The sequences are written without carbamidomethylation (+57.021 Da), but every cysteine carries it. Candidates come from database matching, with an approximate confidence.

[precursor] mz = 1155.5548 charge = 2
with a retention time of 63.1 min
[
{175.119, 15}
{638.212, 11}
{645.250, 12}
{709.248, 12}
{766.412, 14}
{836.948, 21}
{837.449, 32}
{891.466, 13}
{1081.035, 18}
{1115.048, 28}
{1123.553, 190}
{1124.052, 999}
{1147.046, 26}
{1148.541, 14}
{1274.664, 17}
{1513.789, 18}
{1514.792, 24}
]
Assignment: [Gln->pyro-Glu]-QYSM[Oxidation]EAAPAAPFRPSQGFLSR, 0.60
Precursor neutral mass: 2309.095 Da
Explained peaks: y1 175.119, y8 891.466, y16(2+) 836.948, b5 638.212, b6 709.248, y11-NH3 1274.664, y14-NH3 1513.789, b6-CH4SO 645.250, precursor-CH4SO(2+) 1123.553, precursor-NH3(2+) 1147.046, y16(2+) isotope 837.449, y14-NH3 isotope 1514.792

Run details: Sample source (organism): Mus musculus. Experimental condition: genotype: PSD95-GFP knock-in, Cre in CaMKII excitatory neurons; neuron type: excitatory; extract: GFP nanobody pull-down of PSD95 complexes. The digestion used trypsin. Instrument used: LTQ. Fragmentation used: HCD.